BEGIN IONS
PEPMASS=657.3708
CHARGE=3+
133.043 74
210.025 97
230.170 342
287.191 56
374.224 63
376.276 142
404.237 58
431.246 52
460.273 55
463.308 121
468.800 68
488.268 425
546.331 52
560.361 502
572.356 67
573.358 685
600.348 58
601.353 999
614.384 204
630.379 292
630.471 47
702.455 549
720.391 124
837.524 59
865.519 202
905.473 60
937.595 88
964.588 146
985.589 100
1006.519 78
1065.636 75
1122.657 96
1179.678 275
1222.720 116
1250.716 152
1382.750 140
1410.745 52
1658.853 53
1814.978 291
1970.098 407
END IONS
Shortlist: {"[+229.1629]-K[+229.1629]DYVTGGAC[+57.0215]PSK[+229.1629]": "secure"}
Mods: a TMT 6/10/11-plex tag on the N-terminus, a TMT 6/10/11-plex tag on K1, carbamidomethylation on C9 and a TMT 6/10/11-plex tag on K12
Monoisotopic mass: 1969.0911 Da
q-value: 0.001
Protein match: Retinol dehydrogenase 13 (RDH13, Q8NBN7)
Protein positions: 22-33
Peptide ends: one end was not made by the enzyme
Order taken from the database: K1-D2
What each peak is: b2 at 702.455, y3 at 560.361, prec at 1970.098, tag ion at 230.170, b7 at 1179.678, b3 at 865.519, b8 at 1250.716, b4 at 964.588, y1 at 376.276, a9 at 1382.750, y4 at 720.391, y2 at 463.308, a8 at 1222.720, b6 at 1122.657, y8 at 1006.519, b5 at 1065.636, imm. C(cam) at 133.043, y7 at 905.473, a3 at 837.524, b9 at 1410.745

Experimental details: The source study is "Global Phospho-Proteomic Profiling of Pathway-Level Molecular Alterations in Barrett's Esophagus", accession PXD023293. The biological material was derived from Homo sapiens. Conditions of this sample: material: esophageal biopsy; multiplexed: Barrett's esophagus, paired adjacent normal and non-Barrett's control biopsies. Digestion: trypsin. The spectra were recorded on Q Exactive HF-X. The software merged each recognised isotope cluster into one peak at charge 1.